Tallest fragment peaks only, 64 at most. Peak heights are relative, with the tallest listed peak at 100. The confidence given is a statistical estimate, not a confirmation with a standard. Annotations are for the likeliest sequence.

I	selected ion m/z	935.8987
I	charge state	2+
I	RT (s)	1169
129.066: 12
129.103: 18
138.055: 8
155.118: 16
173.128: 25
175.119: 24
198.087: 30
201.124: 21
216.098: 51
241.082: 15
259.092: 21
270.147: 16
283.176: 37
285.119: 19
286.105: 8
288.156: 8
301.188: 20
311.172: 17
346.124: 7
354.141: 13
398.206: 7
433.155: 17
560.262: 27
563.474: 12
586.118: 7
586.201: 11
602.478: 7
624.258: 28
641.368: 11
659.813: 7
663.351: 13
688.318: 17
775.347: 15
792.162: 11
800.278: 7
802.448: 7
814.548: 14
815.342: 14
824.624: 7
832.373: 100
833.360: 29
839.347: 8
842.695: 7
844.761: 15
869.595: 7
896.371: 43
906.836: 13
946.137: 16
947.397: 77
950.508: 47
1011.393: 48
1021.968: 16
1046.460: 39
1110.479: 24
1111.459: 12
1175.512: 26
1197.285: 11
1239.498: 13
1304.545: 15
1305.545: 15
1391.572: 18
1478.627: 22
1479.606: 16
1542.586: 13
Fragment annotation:
129.066	b2
175.119	y1
198.087	b3-H2O
216.098	b3
270.147	int(SIS-H2O)
288.156	int(SIS)
311.172	b4-H2O
346.124	int(SEE)
398.206	b5-H2O
433.155	int(SSEE)
560.262	y5-CH4SO
624.258	y5
688.318	y6-CH4SO
775.347	y7-CH4SO
832.373	y8-CH4SO
839.347	y7
896.371	y8
947.397	y9-CH4SO
1011.393	y9
1046.460	y10-CH4SO
1110.479	y10
1175.512	y11-CH4SO
1239.498	y11
1304.545	b14
1305.545	b14 isotope
1542.586	y14
Top candidate: AGSISSEEVDGSQGNM[Oxidation]MR [low]; or AGSISSEEVDGSQGNMM[Oxidation]R [low]
Positional isomers that this scan does not fully resolve.
Species: Homo sapiens
Precursor neutral mass: 1869.783 Da

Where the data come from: This one is from Homo sapiens. Sample details: material: peripheral blood mononuclear cells; treatment: untreated control; extract: nuclear proteins; method: Q Exactive LC-MS/MS. Protein cleavage by trypsin. Fragmentation was done with HCD.